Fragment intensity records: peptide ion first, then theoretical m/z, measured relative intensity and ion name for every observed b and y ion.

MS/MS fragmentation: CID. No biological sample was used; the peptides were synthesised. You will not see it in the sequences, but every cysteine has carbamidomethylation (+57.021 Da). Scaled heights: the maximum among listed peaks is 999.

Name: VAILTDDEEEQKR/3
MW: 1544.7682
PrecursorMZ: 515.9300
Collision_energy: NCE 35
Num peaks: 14
171.113 99 b2+
175.119 11 y1+
284.197 66 b3+
397.281 44 b4+
409.704 22 y6++
467.217 22 y7++
498.329 77 b5+
524.731 55 y8++
575.255 340 y9++
631.797 571 y10++
688.339 999 y11++
689.358 867 y5+
723.857 307 y12++
818.400 22 y6+

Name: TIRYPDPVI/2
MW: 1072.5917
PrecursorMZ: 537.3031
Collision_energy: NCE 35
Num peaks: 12
215.139 20 b2+
231.170 10 y2+
328.223 120 y3+
371.240 30 b3+
373.695 10 b6++
422.222 260 b7++
471.756 999 b8++
703.366 20 y6+
746.383 210 b6+
843.436 60 b7+
859.467 90 y7+
942.504 80 b8+

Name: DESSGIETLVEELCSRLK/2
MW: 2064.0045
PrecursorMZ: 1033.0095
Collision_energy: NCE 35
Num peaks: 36
332.109 10 b3+
416.298 20 y3+
476.162 30 b5+
503.330 80 y4+
567.303 20 y9++
589.246 30 b6+
663.361 250 y5+
674.369 50 y11++
718.289 40 b7+
738.890 80 y12++
776.445 360 y6+
795.432 70 y13++
819.337 50 b8+
823.943 150 y14++
867.459 140 y15++
903.415 40 b16++
905.487 460 y7+
910.975 579 y16++
932.421 80 b9+
959.957 40 b17++
975.496 999 y17++
1034.530 50 y8+
1133.598 689 y9+
1160.532 40 b11+
1246.682 320 y10+
1289.574 30 b12+
1347.730 480 y11+
1402.658 30 b13+
1476.773 370 y12+
1562.689 10 b14+
1589.857 30 y13+
1646.878 40 y14+
1733.910 20 y15+
1805.822 40 b16+
1820.942 10 y16+
1918.906 30 b17+

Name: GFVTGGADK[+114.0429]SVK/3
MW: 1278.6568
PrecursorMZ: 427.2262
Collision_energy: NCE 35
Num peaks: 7
205.097 110 b2+
304.166 40 b3+
405.213 20 b4+
409.722 10 y7++
438.233 70 y8++
488.757 200 y9++
538.291 999 y10++

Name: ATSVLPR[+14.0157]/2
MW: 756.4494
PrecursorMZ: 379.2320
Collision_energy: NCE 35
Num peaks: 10
173.092 320 b2+
260.124 20 b3+
286.187 160 y2+
293.190 190 y5++
343.713 40 y6++
359.193 180 b4+
399.271 440 y3+
472.277 110 b5+
498.340 140 y4+
585.372 999 y5+

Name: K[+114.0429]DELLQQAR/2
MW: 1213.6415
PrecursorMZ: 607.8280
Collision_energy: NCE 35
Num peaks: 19
175.119 50 y1+
246.156 180 y2+
300.653 200 b4++
357.195 40 b5++
358.172 300 b2+
374.215 480 y3+
485.254 60 b7++
487.215 230 b3+
502.273 999 y4+
520.772 10 b8++
600.299 260 b4+
615.357 709 y5+
713.383 509 b5+
728.441 529 y6+
841.441 280 b6+
857.484 749 y7+
969.500 150 b7+
972.511 170 y8+
1040.537 110 b8+

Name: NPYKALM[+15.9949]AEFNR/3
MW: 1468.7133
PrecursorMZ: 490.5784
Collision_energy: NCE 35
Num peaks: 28
175.119 70 y1+
212.103 105 b2+
218.619 53 y3++
283.140 35 y4++
287.653 35 b5++
289.162 123 y2+
318.659 105 y5++
344.195 53 b6++
375.166 70 b3+
392.176 298 y6++
417.713 193 b7++
436.230 824 y3+
448.718 263 y7++
453.231 841 b8++
484.237 912 y8++
503.261 35 b4+
517.752 88 b9++
548.284 298 y9++
565.273 298 y4+
574.298 35 b5+
591.287 35 b10++
629.816 999 y10++
636.310 912 y5+
648.308 53 b11++
678.342 333 y11++
687.382 88 b6+
783.345 53 y6+
834.418 70 b7+

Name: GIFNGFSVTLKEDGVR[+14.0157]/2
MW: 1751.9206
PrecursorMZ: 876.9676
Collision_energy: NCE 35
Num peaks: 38
288.203 20 y2+
318.181 30 b3+
345.224 549 y3+
432.224 30 b4+
460.251 170 y4+
466.264 40 y8++
489.246 130 b5+
515.798 30 y9++
559.314 100 y10++
582.824 40 b11++
589.294 370 y5+
632.848 70 y11++
636.314 50 b6+
647.346 20 b12++
661.359 260 y12++
717.389 509 y6+
718.381 589 y13++
723.346 60 b7+
733.370 60 b14++
782.904 30 b15++
791.915 999 y14++
822.414 50 b8+
830.473 340 y7+
848.457 210 y15++
923.462 30 b9+
931.521 919 y8+
1030.589 400 y9+
1036.546 50 b10+
1117.621 859 y10+
1164.641 40 b11+
1264.690 230 y11+
1293.684 120 b12+
1321.711 220 y12+
1408.711 529 b13+
1435.754 90 y13+
1465.732 30 b14+
1564.801 170 b15+
1582.822 50 y14+

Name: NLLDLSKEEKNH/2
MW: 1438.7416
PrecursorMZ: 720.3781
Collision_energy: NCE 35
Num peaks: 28
228.134 145 b2+
270.120 193 y2+
341.218 306 b3+
392.701 64 y6++
392.732 48 b7++
398.215 210 y3+
436.217 81 y7++
456.245 370 b4+
457.253 97 b8++
492.759 210 y8++
521.774 97 b9++
527.257 451 y4+
550.273 290 y9++
569.329 193 b5+
585.822 387 b10++
606.815 919 y10++
642.843 596 b11++
656.300 999 y5+
663.357 258 y11++
784.395 612 y6+
871.427 886 y7+
913.499 435 b8+
984.511 693 y8+
1042.542 435 b9+
1099.538 790 y9+
1170.636 596 b10+
1212.622 403 y10+
1284.679 628 b11+

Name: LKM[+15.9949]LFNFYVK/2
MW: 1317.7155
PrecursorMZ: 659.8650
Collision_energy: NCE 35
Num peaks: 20
242.186 225 b2+
246.181 45 y2+
325.191 56 b5++
389.222 112 b3+
409.245 79 y3+
502.306 90 b4+
537.278 22 b8++
539.276 56 y8++
556.313 101 y4+
586.812 90 b9++
603.323 438 y9++
649.374 56 b5+
670.356 157 y5+
763.417 34 b6+
817.424 382 y6+
910.486 45 b7+
930.508 471 y7+
1073.549 67 b8+
1077.544 999 y8+
1172.617 157 b9+

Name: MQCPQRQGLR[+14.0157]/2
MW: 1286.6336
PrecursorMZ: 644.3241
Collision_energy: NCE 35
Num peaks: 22
189.135 220 y1+
260.106 300 b2+
302.219 20 y2+
359.240 160 y3+
386.233 70 y6++
401.178 50 b6++
420.137 370 b3+
434.759 150 y7++
465.208 10 b7++
487.299 270 y4+
493.718 90 b8++
514.775 260 y8++
517.190 40 b4+
550.260 120 b9++
578.804 90 y9++
771.458 20 y6+
801.349 240 b6+
868.511 60 y7+
929.408 130 b7+
986.430 170 b8+
1028.542 40 y8+
1099.514 999 b9+